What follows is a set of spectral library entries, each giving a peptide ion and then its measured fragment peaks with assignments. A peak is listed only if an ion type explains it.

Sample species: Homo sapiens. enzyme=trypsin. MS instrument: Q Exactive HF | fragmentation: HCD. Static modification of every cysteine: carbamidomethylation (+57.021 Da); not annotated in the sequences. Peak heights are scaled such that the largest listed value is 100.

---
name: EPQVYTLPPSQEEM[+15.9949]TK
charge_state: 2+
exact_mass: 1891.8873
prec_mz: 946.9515
peaks:
  - [129.102, 2, "y1-H2O"]
  - [136.075, 3, "imm. Y"]
  - [147.112, 3, "y1"]
  - [199.106, 2, "a2"]
  - [200.139, 10, "int QV-CO"]
  - [209.090, 3, "b2-H2O"]
  - [226.118, 12, "int PQ"]
  - [228.134, 5, "int QV"]
  - [263.138, 2, "int VY"]
  - [325.185, 12, "int PQV"]
  - [337.149, 65, "b3-H2O"]
  - [355.160, 7, "b3"]
  - [391.194, 3, "int QVY"]
  - [436.217, 34, "b4-H2O"]
  - [454.227, 7, "b4"]
  - [488.245, 4, "int PQVY"]
  - [531.739, 4, "y9++"]
  - [539.244, 4, "int PPSQE"]
  - [589.293, 3, "a5"]
  - [599.277, 8, "b5-H2O"]
  - [617.291, 2, "b5"]
  - [653.275, 2, "y5"]
  - [668.285, 4, "int PPSQEE"]
  - [700.323, 11, "b6-H2O"]
  - [718.335, 4, "b6"]
  - [804.371, 3, "y7-CH4SO"]
  - [813.408, 5, "b7-H2O"]
  - [831.421, 2, "b7"]
  - [868.366, 4, "y7"]
  - [901.421, 4, "y8-CH4SO"]
  - [965.418, 7, "y8"]
  - [998.473, 56, "y9-CH4SO"]
  - [1044.458, 7, "y9-H2O"]
  - [1062.471, 100, "y9"]
  - [1111.559, 6, "y10-CH4SO"]
  - [1175.555, 8, "y10"]
  - [1212.609, 5, "y11-CH4SO"]
  - [1276.603, 11, "y11"]
  - [1375.661, 7, "y12-CH4SO"]
  - [1439.668, 11, "y12"]
P(correct): 0.99

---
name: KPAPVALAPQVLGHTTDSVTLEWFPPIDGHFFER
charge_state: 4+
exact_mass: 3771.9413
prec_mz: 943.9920
peaks:
  - [120.080, 19, "imm. F"]
  - [157.133, 4, "int AL-CO"]
  - [159.091, 62, "imm. W"]
  - [175.118, 5, "y1"]
  - [185.128, 5, "int AL"]
  - [187.143, 3, "int TL-CO"]
  - [215.138, 5, "int TL"]
  - [226.154, 3, "b2"]
  - [243.132, 4, "int LE"]
  - [279.180, 3, "b3-H2O"]
  - [284.195, 5, "int VAL"]
  - [297.190, 5, "b3"]
  - [344.181, 3, "int TLE"]
  - [423.223, 4, "int PPID"]
  - [559.271, 13, "y9++"]
  - [598.295, 3, "y4"]
  - [607.798, 100, "y10++"]
  - [662.031, 4, "b20+++"]
  - [677.434, 4, "b7"]
  - [681.332, 5, "y11++"]
  - [740.930, 3, "b15++"]
  - [748.468, 13, "b8"]
  - [792.373, 21, "y6"]
  - [804.757, 3, "b23+++"]
  - [848.966, 5, "b17++"]
  - [883.483, 4, "b18-H2O++"]
  - [892.483, 5, "b18++"]
  - [907.398, 7, "y7"]
  - [933.010, 8, "b19-H2O++"]
  - [942.021, 11, "b19++"]
  - [983.538, 22, "b20-H2O++"]
  - [992.543, 17, "b20++"]
  - [1020.489, 4, "y8"]
  - [1040.083, 6, "b21-H2O++"]
  - [1049.091, 9, "b21++"]
  - [1104.600, 6, "b22-H2O++"]
  - [1113.608, 50, "b22++"]
  - [1117.536, 32, "y9"]
  - [1147.037, 4, "y19++"]
  - [1196.577, 3, "y10-H2O"]
  - [1206.651, 9, "b23++"]
  - [1214.589, 90, "y10"]
  - [1280.187, 8, "b24++"]
  - [1361.658, 10, "y11"]
  - [1547.739, 4, "y12"]
P(correct): 0.99